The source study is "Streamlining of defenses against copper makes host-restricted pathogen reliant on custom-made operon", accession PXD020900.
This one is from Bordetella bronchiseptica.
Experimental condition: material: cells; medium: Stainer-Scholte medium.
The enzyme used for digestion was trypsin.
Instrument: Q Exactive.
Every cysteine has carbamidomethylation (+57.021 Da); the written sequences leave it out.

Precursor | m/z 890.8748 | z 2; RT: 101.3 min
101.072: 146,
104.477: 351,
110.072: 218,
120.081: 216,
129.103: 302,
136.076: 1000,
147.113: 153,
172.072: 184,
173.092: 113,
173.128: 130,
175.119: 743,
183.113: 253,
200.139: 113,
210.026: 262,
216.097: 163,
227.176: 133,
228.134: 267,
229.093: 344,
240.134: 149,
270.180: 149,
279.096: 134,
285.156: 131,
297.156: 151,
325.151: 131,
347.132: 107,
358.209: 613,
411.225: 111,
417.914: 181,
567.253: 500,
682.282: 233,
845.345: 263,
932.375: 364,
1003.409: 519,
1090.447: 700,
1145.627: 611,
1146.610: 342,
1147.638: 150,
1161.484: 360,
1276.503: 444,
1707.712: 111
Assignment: INGGYDASASYDYNDR (99%)
Calculated monoisotopic mass: 1779.7336 Da
Bond coverage: 11 of 15
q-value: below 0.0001
Protein's organism: Bordetella bronchiseptica
Order not fixed by the main ion series: I1-N2, G4-Y5, Y13-D15
Peaks accounted for:
136.076 imm Y
172.072 internal NG
175.119 y(1)
200.139 a(2)
228.134 b(2)
229.093 internal NGG
279.096 internal YD
285.156 b(3)
325.151 b(4)-NH3
567.253 y(4)
682.282 y(5)
845.345 y(6)
932.375 y(7)
1003.409 y(8)
1090.447 y(9)
1161.484 y(10)
1276.503 y(11)